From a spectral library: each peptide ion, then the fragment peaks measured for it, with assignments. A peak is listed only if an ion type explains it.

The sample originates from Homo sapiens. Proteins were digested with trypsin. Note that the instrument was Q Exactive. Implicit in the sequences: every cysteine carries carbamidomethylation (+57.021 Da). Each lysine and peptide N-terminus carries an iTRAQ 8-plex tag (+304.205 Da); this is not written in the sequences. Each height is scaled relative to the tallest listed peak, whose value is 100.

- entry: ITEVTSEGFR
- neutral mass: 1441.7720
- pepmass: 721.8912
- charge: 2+
# MZ;rel. int.;label
102.056;9;imm. E
112.087;7;imm. R-17
158.092;26;y1-17
175.119;63;y1
305.162;7;y2-17
305.210;50;tag ion
362.184;14;y3-17
379.209;62;y3
390.298;25;a1
418.293;80;b1
491.228;7;y4-17
501.332;9;b2-18
519.344;7;b2
595.286;17;y5
648.387;26;b3
696.331;26;y6
747.452;12;b4
795.399;39;y7
924.443;22;y8
1025.490;100;y9
Est. probability: 99%

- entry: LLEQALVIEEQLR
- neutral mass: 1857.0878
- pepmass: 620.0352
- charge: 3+
# MZ;rel. int.;label
101.071;25;imm. Q
102.055;26;imm. E
158.092;14;y1-17
175.119;57;y1
305.209;34;tag ion
418.293;100;b1
531.378;50;b2
545.303;22;y4
660.419;31;b3
674.344;32;y5
787.432;49;y6
859.517;37;b5
886.501;31;y7
972.600;19;b6
Est. probability: 99%

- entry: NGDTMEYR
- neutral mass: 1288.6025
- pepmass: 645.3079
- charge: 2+
# MZ;rel. int.;label
102.055;11;imm. E
104.053;12;imm. M
112.087;13;imm. R-17
136.076;31;imm. Y
158.092;41;y1-17
175.119;100;y1
305.209;26;tag ion
321.155;19;y2-17
338.182;90;y2
419.252;27;b1
467.224;6;y3
591.301;30;b3
636.797;12;precursor-17^2
692.346;15;b4
699.311;53;y5
823.388;13;b5
871.358;10;y7
952.425;11;b6
Est. probability: 99%

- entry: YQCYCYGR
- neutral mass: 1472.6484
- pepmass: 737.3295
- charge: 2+
# MZ;rel. int.;label
112.087;23;imm. R-17
133.043;29;imm. C(cam)
136.076;100;imm. Y
158.093;38;y1-17
175.119;82;y1
232.140;19;y2
395.205;24;y3
440.278;23;a1
468.273;47;b1
555.233;27;y4
596.332;22;b2
718.297;24;y5
878.325;45;y6
989.355;26;y7-17
1006.386;41;y7
Est. probability: 99%